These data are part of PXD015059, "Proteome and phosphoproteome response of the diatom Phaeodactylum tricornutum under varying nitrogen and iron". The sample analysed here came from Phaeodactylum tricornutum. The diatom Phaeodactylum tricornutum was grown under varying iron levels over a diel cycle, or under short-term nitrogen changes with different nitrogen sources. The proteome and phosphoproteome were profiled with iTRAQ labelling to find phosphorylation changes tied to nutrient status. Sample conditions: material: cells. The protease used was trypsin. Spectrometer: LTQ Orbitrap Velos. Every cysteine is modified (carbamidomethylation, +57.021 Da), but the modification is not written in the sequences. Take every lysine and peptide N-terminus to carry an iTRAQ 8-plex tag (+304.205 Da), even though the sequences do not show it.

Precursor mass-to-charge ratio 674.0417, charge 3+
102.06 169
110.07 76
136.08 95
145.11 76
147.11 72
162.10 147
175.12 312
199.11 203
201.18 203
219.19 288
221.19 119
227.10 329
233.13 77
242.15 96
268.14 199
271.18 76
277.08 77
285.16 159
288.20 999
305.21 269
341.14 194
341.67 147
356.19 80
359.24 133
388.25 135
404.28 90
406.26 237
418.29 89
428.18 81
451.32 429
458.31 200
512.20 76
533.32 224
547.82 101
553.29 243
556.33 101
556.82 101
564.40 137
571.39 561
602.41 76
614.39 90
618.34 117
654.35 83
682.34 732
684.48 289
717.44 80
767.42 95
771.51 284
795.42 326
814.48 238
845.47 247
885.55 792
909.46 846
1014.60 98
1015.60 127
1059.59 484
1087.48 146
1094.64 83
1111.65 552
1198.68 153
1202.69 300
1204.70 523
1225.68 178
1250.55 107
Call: TM[Oxidation]EINPQ[Deamidated]NSIIVALR - secure
Molecular formula: C80[13C]7H150N23[15N]O28S
Precursor mass error: +2.7 ppm
Intensity explained: 59%
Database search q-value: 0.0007
Taxon: Phaeodactylum tricornutum
Order not fixed by the main ion series: none
Assignments:
102.06 → imm(E)
175.12 → y1
199.11 → internal PQ[Deamidated]-CO
227.10 → internal PQ[Deamidated]
271.18 → y2-NH3
277.08 → internal M[Oxidation]E
288.20 → y2
341.14 → internal NPQ[Deamidated]
359.24 → y3
406.26 → b1
458.31 → y4
547.82 → y10-NH3^2+
553.29 → b2
556.33 → y10^2+
571.39 → y5
618.34 → b3-CH4SO
654.35 → a3
682.34 → b3
684.48 → y6
771.51 → y7
795.42 → b4
845.47 → b5-CH4SO
885.55 → y8
909.46 → b5
1014.60 → y9
1094.64 → y10-NH3
1111.65 → y10
1225.68 → y11